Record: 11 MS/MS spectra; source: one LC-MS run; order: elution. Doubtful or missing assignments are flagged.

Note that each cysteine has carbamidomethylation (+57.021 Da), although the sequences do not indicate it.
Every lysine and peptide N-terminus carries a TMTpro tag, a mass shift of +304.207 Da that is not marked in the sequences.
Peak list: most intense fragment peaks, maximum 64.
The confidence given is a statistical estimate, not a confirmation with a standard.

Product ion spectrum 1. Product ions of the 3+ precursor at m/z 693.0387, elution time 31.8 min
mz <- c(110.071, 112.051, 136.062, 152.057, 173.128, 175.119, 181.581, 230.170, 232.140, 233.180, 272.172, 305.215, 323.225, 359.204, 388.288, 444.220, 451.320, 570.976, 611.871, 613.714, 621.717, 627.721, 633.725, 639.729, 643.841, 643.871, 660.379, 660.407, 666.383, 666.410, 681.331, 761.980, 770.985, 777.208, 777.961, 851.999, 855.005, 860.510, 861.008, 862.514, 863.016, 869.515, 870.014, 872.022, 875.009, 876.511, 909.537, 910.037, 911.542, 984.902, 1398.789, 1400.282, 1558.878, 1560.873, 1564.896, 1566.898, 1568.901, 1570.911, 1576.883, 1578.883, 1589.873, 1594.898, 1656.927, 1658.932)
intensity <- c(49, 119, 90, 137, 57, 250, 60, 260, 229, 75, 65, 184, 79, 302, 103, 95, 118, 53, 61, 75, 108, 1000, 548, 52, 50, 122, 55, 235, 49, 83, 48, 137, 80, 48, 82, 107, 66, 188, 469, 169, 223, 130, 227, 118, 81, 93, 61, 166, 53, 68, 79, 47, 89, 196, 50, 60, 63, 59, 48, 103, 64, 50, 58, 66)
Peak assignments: none
Peptide: no peptide assigned
Precursor neutral mass: 2076.094 Da

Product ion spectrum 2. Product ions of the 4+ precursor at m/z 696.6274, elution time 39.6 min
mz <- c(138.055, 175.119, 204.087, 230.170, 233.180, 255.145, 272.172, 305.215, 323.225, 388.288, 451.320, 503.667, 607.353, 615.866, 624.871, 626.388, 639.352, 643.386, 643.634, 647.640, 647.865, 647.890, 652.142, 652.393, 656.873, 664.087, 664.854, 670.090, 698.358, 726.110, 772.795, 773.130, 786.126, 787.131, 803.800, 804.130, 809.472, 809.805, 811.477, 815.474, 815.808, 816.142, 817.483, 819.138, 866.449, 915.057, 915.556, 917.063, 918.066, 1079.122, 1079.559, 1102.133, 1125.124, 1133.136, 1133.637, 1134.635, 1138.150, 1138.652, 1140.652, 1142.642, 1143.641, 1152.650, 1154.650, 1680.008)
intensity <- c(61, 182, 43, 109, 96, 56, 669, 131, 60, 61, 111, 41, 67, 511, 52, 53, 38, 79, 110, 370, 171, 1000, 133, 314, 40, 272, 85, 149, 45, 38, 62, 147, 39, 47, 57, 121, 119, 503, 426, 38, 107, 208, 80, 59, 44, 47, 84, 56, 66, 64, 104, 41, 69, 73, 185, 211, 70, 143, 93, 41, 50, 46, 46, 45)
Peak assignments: none
Peptide: no peptide assigned
Precursor neutral mass: 2782.480 Da

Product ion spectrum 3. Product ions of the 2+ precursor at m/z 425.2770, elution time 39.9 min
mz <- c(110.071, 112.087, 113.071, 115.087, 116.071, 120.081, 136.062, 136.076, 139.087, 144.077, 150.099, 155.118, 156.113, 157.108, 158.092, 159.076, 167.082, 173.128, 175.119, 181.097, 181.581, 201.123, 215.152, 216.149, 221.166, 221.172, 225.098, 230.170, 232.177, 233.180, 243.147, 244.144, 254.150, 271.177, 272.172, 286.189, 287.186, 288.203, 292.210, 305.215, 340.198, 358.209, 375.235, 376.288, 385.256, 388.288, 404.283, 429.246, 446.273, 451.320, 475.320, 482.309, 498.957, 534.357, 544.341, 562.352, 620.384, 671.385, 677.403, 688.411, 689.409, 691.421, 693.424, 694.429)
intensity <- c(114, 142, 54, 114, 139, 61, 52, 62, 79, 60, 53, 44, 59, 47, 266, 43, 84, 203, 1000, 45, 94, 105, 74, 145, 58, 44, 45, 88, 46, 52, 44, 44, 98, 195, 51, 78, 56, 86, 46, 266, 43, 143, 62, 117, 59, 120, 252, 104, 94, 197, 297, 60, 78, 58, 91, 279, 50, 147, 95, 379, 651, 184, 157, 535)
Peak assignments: none
Peptide: unassigned
Precursor neutral mass: 848.539 Da

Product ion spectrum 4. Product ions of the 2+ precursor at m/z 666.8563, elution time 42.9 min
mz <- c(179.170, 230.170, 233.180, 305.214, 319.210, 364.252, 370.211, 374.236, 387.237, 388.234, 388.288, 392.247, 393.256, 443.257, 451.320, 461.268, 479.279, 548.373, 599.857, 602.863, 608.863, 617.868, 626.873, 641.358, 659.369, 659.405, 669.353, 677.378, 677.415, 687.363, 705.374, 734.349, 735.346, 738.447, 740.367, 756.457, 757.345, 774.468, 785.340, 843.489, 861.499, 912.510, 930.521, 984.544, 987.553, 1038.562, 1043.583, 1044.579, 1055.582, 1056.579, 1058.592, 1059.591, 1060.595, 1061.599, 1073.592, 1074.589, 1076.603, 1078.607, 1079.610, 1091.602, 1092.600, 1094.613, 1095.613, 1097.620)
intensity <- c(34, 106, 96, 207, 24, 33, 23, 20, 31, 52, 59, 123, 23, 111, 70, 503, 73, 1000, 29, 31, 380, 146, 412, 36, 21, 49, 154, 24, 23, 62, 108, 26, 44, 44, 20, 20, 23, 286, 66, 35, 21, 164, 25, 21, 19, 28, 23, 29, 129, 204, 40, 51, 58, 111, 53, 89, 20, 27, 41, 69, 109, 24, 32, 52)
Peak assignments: none
Peptide: no reliable match
Precursor neutral mass: 1331.698 Da

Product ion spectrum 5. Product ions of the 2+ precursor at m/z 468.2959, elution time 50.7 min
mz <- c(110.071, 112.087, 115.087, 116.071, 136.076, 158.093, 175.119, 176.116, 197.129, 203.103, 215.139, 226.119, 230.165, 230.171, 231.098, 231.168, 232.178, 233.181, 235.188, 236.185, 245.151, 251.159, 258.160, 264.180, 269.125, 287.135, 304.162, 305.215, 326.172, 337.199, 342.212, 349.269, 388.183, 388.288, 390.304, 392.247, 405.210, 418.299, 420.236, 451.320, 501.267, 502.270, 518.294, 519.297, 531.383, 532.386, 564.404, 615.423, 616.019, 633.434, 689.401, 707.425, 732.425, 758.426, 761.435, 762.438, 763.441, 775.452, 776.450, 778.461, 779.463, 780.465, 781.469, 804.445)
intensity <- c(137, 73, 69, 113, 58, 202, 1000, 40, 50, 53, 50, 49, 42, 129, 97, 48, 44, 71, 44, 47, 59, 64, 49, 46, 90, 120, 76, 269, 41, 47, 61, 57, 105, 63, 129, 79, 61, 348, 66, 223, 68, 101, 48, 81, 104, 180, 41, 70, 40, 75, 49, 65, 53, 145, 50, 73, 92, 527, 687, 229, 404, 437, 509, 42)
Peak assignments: none
Peptide: no reliable match
Precursor neutral mass: 934.577 Da

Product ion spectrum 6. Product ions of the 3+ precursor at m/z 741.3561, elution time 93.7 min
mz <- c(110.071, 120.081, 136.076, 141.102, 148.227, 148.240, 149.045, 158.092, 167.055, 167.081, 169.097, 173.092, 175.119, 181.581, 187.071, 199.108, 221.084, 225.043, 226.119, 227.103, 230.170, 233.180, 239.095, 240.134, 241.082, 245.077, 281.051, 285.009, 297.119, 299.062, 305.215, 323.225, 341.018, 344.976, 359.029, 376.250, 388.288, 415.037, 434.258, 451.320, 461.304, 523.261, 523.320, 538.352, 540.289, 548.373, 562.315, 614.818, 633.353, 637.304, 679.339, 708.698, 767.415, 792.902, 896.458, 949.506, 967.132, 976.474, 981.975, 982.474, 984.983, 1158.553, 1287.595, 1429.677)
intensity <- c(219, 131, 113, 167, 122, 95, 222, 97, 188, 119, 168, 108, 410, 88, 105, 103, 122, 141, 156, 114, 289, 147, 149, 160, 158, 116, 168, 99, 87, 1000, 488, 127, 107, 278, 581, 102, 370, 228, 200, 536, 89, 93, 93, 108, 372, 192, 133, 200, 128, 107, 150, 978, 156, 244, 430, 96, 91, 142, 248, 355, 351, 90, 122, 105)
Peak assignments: prec-H3PO4^3 = 708.698, whole tag = 305.215, y8-H3PO4 = 896.458, y1 = 175.119, y5-H3PO4 = 540.289, b11^2 = 792.902, b8^2 = 614.818, y7-H3PO4 = 767.415, b9^2 = 679.339, immonium F = 120.081, y11-H3PO4 = 1287.595, b1 = 376.250, y1-NH3 = 158.092, b6-NH3 = 949.506, b2 = 523.320, y10-H3PO4 = 1158.553
Peptide: AFTGREFDELNPS(+79.97)AQR
Estimated confidence: 95%
Could also be: none found
Error: -1.1 ppm
Bond coverage: 6 of 15
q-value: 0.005
Precursor neutral mass: 2221.046 Da
Order not fixed by the main ion series: T3-D8, L10-N11, P12-Q15

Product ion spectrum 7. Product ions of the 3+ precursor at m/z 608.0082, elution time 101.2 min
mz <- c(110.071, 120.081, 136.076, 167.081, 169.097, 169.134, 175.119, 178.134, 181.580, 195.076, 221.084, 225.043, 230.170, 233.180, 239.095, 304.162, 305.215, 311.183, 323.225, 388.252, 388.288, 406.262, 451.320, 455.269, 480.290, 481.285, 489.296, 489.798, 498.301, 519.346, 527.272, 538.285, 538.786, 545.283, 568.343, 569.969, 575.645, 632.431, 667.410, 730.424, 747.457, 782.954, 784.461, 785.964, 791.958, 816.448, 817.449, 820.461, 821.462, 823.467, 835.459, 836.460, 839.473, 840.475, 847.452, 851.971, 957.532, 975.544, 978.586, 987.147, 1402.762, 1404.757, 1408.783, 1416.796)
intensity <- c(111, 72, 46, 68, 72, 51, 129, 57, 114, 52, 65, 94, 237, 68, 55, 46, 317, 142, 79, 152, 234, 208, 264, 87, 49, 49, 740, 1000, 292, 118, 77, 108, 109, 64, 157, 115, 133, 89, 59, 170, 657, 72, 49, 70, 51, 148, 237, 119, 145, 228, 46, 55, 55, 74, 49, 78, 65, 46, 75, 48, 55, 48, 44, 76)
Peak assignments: none
Peptide: unknown
Precursor neutral mass: 1821.003 Da

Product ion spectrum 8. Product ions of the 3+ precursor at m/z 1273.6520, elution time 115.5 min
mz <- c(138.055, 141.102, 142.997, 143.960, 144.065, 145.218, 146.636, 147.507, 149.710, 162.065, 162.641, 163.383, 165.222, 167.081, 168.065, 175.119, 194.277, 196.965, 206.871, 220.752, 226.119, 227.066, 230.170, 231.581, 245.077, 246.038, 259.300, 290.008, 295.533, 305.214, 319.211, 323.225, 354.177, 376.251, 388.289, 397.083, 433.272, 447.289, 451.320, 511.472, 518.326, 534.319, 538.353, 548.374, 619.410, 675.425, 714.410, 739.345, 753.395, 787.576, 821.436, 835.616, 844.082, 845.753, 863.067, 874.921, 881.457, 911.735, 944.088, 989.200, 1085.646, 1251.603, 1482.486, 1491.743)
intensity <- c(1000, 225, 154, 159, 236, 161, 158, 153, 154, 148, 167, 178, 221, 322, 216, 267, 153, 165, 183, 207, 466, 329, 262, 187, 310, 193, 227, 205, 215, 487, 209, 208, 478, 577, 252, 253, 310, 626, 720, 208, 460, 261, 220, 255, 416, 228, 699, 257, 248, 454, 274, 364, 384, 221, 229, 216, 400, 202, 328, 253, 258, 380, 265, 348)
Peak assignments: none
Peptide: unassigned
Precursor neutral mass: 3817.934 Da

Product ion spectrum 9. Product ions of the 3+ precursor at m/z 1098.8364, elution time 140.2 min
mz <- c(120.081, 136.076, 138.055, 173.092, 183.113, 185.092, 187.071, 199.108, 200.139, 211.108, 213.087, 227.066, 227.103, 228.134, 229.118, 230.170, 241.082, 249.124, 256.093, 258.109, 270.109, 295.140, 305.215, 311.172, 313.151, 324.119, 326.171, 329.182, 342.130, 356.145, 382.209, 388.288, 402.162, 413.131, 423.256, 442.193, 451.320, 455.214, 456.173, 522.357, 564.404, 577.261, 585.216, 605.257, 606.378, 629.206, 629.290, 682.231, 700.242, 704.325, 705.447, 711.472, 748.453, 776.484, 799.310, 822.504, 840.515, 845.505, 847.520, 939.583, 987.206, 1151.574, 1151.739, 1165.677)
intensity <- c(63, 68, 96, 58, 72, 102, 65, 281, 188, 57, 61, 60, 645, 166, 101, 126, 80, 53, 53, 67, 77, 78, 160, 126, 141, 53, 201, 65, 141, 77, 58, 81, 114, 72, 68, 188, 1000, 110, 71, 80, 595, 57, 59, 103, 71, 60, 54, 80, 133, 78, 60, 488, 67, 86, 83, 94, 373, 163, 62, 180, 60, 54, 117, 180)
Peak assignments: none
Peptide: no reliable match
Precursor neutral mass: 3293.487 Da

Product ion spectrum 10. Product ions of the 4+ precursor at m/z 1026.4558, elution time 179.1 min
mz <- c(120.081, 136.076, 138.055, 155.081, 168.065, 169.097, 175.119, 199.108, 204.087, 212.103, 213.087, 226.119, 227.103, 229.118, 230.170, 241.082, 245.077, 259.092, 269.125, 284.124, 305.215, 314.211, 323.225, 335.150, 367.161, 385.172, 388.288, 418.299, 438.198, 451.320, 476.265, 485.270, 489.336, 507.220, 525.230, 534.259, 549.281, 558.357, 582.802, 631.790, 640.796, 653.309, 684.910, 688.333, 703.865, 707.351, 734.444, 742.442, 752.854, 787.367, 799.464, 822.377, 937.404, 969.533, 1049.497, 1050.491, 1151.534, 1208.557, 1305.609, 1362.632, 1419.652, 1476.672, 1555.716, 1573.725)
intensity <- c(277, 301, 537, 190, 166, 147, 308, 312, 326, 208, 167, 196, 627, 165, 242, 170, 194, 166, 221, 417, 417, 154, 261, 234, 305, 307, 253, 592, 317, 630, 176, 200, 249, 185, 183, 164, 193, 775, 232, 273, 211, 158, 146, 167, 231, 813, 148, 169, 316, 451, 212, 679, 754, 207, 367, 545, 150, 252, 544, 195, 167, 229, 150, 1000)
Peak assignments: none
Peptide: no peptide assigned
Precursor neutral mass: 4101.794 Da

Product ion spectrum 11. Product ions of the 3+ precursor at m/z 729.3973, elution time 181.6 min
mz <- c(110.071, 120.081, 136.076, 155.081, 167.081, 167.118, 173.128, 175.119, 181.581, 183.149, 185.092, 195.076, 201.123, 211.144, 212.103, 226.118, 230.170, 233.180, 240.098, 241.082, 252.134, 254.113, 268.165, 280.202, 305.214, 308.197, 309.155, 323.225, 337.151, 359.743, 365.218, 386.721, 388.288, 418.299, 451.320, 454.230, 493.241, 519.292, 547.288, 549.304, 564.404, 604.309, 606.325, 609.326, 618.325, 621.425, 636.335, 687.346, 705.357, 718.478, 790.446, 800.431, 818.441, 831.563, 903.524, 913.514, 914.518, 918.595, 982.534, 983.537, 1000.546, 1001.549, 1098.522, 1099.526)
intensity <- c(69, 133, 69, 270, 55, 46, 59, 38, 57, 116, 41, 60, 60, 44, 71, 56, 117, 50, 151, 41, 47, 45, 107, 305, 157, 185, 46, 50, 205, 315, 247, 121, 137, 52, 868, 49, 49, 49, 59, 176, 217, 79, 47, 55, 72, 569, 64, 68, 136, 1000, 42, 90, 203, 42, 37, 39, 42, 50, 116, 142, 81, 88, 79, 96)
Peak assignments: none
Peptide: unknown
Precursor neutral mass: 2185.170 Da

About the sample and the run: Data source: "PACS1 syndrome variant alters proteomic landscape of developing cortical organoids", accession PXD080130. The sample comes from Homo sapiens. Sample conditions: material: cortical organoids. Cleaved with trypsin. Instrument used: Orbitrap Fusion Lumos. Fragmentation used: HCD.